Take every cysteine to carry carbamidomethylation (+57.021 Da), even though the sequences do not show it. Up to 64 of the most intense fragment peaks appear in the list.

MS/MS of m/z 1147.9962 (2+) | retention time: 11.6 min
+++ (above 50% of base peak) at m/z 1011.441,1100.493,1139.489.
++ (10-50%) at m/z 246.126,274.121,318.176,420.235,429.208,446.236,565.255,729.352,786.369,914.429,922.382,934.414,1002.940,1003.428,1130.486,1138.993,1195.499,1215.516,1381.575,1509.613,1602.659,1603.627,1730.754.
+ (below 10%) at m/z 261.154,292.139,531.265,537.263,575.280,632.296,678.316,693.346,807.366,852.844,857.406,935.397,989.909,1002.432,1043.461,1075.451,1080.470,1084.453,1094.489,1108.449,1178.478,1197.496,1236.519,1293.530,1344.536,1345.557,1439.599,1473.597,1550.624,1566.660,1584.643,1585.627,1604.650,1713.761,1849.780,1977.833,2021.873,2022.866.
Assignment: CLPGHKEEEDGEGAGPGEQGGGK 0.99
Molecular formula: C92H143N29O38S
Mass error: -4.0 ppm
Matched intensity: 85%
Backbone bonds with an ion: 17 of 22
Source protein: Steroid hormone receptor ERR1 (ESRRA, P11474)
Taxon: Homo sapiens
Observed mass: 2293.978 Da
Order not fixed by the main ion series: C1-L2, P3-G4, G21-K23
Ion assignments: a2 at 246.13, y3 at 261.15, b2 at 274.12, PGH internal at 292.14, y4 at 318.18, PGHK internal at 420.24, y5-NH3 at 429.21, y5 at 446.24, b5 at 565.26, y6 at 575.28, y7 at 632.30, PGHKEE internal at 678.32, b6 at 693.35, y8 at 729.35, y9 at 786.37, y10 at 857.41, y11 at 914.43, y19²⁺ at 934.41, y21-H2O²⁺ at 1002.43, y21-NH3²⁺ at 1002.94, y21²⁺ at 1011.44, y12 at 1043.46, b9 at 1080.47, y13 at 1100.49, prec-H2O²⁺ at 1138.99, prec-NH3²⁺ at 1139.49, b10-NH3 at 1178.48, b10 at 1195.50, y14-H2O at 1197.50, y14 at 1215.52, b12 at 1381.58, y16 at 1473.60, b14 at 1509.61, b15 at 1566.66, y17-H2O at 1584.64, y17-NH3 at 1585.63, y17 at 1602.66, y18 at 1730.75, b18 at 1849.78, b19 at 1977.83, y21 at 2021.87, y21 isotope at 2022.87

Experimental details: This sample is of Homo sapiens origin. Experimental condition: strain: K562; treatment: none (nuclear proteome); extract: nuclear extract, FASP digest; method: label-free, SAX fractionation; fraction: SAX pH 5. The sample was digested using trypsin. The method of fragmentation was HCD.